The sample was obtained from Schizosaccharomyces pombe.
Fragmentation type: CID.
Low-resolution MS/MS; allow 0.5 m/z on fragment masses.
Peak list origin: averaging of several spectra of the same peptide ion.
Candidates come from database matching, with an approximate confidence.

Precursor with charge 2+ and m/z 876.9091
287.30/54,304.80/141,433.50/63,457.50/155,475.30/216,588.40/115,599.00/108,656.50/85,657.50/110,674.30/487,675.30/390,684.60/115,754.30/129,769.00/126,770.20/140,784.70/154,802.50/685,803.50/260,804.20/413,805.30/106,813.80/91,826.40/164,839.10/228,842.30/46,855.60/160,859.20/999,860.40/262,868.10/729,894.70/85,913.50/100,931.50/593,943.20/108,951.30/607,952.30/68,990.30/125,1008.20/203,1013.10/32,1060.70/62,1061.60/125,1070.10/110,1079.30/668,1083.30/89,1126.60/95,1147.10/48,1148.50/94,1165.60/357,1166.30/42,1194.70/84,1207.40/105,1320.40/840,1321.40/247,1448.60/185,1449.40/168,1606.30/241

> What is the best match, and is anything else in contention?
E(pyro)ESM(ox)LSFEGAQLQGTK
How sure: 99%

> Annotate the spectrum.
287.30: y3-H2O, 475.30: b4, 588.40: b5, 674.30: y6, 802.50: y8, 803.50: y8 13C, 804.20: b7-H2O, 805.30: b7-H2O 13C, 868.10: p-H2O(2+), 913.50: y9-H2O, 931.50: y9, 951.30: b8, 952.30: b8 13C, 990.30: b9-H2O, 1008.20: b9, 1060.70: y10-H2O, 1079.30: b10, 1148.50: y11-NH3, 1165.60: y11, 1207.40: b11, 1320.40: b12, 1321.40: b12 13C, 1448.60: b13, 1449.40: b13 13C

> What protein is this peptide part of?
Nuclear transport factor 2 (ntf2, Q10100), residues 32 to 47.